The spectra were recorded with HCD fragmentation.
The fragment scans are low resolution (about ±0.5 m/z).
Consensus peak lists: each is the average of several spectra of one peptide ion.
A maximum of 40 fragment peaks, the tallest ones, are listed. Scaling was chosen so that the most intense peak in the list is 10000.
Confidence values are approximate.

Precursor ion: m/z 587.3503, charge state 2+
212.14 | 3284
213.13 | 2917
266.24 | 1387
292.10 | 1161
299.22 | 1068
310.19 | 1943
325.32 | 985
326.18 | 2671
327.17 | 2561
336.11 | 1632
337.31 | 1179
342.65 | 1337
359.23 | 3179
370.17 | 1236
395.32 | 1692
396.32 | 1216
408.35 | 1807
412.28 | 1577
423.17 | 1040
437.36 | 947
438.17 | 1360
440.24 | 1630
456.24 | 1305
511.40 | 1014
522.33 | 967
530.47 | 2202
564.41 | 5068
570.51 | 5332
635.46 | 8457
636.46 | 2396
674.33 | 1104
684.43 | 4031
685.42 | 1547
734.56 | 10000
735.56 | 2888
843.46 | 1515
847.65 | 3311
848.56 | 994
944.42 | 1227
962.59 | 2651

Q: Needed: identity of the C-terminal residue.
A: K = lysine.

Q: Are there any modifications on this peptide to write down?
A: Reportable modification: yes; a heavy SILAC label on L11.

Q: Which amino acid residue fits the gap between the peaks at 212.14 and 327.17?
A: The step is 115.03; aspartate (D) has residue mass 115.03 and matches it.

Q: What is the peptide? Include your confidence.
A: NPDIVAGVAAL(+6)K
Estimated confidence: confident, 99%

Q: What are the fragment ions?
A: 734.56 (y8); 635.46 (y7); 564.41 (y6); 847.65 (y9); 212.14 (b2); 735.56 (y8 iso1); 962.59 (y10); 327.17 (b3); 636.46 (y7 iso1); 530.47 (y11(2+)); 310.19 (b3-NH3); 408.35 (y4); 440.24 (b4); 412.28 (a4); 266.24 (y2); 337.31 (y3); 299.22 (a3); 423.17 (b4-NH3); 511.40 (a5); 848.56 (y9 iso1); 522.33 (b5-NH3)

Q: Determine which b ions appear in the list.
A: b2, b3 and b4.